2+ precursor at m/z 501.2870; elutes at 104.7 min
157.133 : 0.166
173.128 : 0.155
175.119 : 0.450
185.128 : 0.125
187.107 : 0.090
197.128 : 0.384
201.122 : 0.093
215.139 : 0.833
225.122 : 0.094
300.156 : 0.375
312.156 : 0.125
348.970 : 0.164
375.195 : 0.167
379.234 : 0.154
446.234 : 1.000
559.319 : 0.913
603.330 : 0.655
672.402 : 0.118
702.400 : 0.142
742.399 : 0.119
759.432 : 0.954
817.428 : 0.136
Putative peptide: ELSLLAAER
Reliability: 99%
Modifications: none; Elemental formula: C43H76N12O15; Calculated monoisotopic mass: 1000.5553 Da; Share of listed intensity explained: 70%; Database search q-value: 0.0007; Precursor neutral mass: 1000.559 Da
What each peak is:
157.133 : 0.166 (int(LA-CO))
173.128 : 0.155 (int(LS-CO))
175.119 : 0.450 (y1)
185.128 : 0.125 (int(LA))
187.107 : 0.090 (?)
197.128 : 0.384 (?)
201.122 : 0.093 (int(LS))
215.139 : 0.833 (a2)
225.122 : 0.094 (b2-H2O)
300.156 : 0.375 (?)
312.156 : 0.125 (b3-H2O)
348.970 : 0.164 (?)
375.195 : 0.167 (y3)
379.234 : 0.154 (?)
446.234 : 1.000 (y4)
559.319 : 0.913 (y5)
603.330 : 0.655 (?)
672.402 : 0.118 (y6)
702.400 : 0.142 (?)
742.399 : 0.119 (?)
759.432 : 0.954 (y7)
817.428 : 0.136 (?)

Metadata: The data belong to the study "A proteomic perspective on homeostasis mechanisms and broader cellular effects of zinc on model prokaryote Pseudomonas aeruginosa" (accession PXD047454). The sample is from Pseudomonas aeruginosa PAO1. Sample conditions: material: cells; medium: M9 minimal medium; time: 16 h (mid-log phase). Enzyme used for proteolysis: trypsin. The measurements were made on Q Exactive.